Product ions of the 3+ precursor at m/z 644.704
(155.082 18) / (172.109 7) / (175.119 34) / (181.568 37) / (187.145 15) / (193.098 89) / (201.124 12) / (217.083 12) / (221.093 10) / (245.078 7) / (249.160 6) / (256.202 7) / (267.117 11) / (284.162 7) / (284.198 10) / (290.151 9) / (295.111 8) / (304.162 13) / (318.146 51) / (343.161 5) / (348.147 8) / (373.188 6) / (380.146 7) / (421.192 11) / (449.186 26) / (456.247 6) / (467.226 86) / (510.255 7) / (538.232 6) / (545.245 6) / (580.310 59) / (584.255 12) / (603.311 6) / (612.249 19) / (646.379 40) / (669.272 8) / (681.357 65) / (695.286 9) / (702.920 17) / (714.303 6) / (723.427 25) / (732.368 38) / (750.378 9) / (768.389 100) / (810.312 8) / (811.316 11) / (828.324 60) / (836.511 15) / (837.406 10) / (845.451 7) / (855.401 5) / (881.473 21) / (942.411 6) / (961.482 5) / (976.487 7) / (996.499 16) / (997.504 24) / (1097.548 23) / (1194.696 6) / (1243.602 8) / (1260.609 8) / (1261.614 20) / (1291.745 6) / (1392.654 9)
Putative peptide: EDIK[+42.0106]LPSSALIGHLK[+42.0106]AR
ID confidence: 40%
Peak labels: 175.119 y1; 723.427 y6; 836.511 y7; 1194.696 y11; 1291.745 y12; 646.379 y12^2; 702.920 y13^2; 245.078 b2; 510.255 b4-H2O; 217.083 a2

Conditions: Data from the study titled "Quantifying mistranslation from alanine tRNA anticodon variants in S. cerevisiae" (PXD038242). The biological source of the sample is Saccharomyces cerevisiae. Sample conditions: material: cells; medium: medium lacking leucine and uracil. Peptides were generated by digestion with trypsin. Fragment spectra were generated by HCD and measured on Orbitrap Eclipse.